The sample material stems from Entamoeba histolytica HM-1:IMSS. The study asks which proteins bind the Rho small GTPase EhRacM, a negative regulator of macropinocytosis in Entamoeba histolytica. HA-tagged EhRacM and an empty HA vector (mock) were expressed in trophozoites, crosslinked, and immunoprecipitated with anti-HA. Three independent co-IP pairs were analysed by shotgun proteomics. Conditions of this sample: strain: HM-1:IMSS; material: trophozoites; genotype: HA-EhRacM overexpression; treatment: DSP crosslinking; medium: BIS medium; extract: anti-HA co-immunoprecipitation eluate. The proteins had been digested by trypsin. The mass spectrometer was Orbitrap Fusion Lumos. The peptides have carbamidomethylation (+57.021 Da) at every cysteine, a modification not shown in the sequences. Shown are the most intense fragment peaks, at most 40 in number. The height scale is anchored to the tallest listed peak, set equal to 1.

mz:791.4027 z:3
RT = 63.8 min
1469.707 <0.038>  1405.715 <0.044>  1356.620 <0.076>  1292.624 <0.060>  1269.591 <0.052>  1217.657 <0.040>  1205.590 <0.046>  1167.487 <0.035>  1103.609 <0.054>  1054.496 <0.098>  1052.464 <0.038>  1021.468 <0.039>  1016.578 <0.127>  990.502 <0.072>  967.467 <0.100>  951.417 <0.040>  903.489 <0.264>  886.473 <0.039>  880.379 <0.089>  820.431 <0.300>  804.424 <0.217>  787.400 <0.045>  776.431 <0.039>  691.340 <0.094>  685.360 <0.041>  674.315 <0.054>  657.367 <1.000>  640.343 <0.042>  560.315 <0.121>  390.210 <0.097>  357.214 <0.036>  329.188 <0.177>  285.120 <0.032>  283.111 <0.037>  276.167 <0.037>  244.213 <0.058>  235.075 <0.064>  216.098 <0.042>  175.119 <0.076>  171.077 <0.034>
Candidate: KDLYGNIVLSGGTSM(ox)YPGINTR (confidence 0.99)
Modified residues: oxidation on M15; Calculated mass: 2371.1842 Da; Share of listed intensity explained: 89%; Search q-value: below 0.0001; Observed mass: 2371.186 Da; Order not shown by the fragments: K1-L3, Y4-N6, G18-I19
Peak labels:
m/z 175.119: y1
m/z 276.167: y2
m/z 390.210: y3
m/z 560.315: y5
m/z 657.367: y6
m/z 329.188: y6^2+
m/z 820.431: y7
m/z 967.467: y8
m/z 1054.496: y9
m/z 1269.591: y12
m/z 1356.620: y13
m/z 1469.707: y14
m/z 357.214: b3
m/z 691.340: b6
m/z 804.424: b7
m/z 903.489: b8
m/z 1016.578: b9
m/z 1103.609: b10
m/z 1217.657: b12
m/z 640.343: y6-NH3
m/z 990.502: y9-CH4SO
m/z 1205.590: y12-CH4SO
m/z 1292.624: y13-CH4SO
m/z 1405.715: y14-CH4SO
m/z 674.315: b6-NH3
m/z 787.400: b7-NH3
m/z 886.473: b8-NH3
m/z 776.431: a7
m/z 216.098: internal NT
m/z 235.075: internal SM(ox)